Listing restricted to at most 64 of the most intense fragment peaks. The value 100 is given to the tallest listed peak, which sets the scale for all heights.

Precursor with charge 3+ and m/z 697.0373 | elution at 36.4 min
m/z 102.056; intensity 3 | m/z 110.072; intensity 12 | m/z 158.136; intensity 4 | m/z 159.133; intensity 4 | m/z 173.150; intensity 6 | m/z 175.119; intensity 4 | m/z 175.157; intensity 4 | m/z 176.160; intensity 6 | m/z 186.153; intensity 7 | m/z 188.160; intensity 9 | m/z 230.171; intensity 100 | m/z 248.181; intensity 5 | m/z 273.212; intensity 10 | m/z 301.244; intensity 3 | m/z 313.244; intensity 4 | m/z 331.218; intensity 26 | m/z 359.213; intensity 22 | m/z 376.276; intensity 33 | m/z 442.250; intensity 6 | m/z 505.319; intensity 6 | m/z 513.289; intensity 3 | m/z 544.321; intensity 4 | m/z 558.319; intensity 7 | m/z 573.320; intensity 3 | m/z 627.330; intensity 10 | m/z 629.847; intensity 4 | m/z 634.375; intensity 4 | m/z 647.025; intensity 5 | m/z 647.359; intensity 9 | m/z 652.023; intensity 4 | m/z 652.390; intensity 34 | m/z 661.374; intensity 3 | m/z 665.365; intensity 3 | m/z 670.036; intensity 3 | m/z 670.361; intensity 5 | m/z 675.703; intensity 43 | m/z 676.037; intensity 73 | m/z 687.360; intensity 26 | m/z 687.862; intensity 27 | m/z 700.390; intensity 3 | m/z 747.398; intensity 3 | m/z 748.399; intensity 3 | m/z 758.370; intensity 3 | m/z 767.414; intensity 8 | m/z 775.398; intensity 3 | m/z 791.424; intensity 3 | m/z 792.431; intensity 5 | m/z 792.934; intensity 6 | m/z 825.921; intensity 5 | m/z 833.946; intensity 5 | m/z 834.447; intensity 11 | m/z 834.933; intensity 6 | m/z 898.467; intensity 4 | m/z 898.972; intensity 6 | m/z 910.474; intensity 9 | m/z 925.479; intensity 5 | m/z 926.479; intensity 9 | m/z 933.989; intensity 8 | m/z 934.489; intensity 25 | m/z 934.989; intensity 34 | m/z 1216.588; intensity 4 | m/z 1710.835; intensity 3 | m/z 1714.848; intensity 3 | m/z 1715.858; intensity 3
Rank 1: (+229.16)-EM(+15.99)ANMK(+229.16)EEFEK(+229.16)
Certainty: strong, 90%
Runners-up: (+229.16)-EMANM(+15.99)K(+229.16)EEFEK(+229.16) (very weak, 10%)
The site of the modification is ambiguous.
Chemical formula: C82[13C]12H152N17[15N]3O28S2 | Monoisotopic mass: 2088.0840 Da | Error: +2.9 ppm | Intensity explained: 54% | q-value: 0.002 | Organism: Mus musculus | Neutral mass: 2088.090 Da | Stretches of unproven order: A3-M5
Fragment ions for the first candidate:
imm(E) 102.056
cleaved tag 230.171
a1 331.218
b1 359.213
y1 376.276
b2-CH4SO 442.250
y2 505.319
b3-CH4SO 513.289
b4-CH4SO 627.330
y6²⁺ 634.375
y3 652.390
precursor-CH4SO³⁺ 675.703
precursor-CH4SO³⁺ M+1 676.037
y8-NH3²⁺ 748.399
b5-CH4SO 758.370
y9²⁺ 792.431
y9²⁺ M+1 792.934
y5 910.474

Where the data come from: Species of origin: Mus musculus. Experimental condition: strain: C57BL/6 background; material: tibialis anterior muscle; health: mixed: healthy and Duchenne muscular dystrophy models; time: 16 weeks of age; multiplexed genotypes: wild type, mdx, mdx52 (3 mice each); fraction: IEF fraction 65. Peptides were generated by digestion with trypsin. Acquisition details: instrument Q Exactive, fragmentation HCD.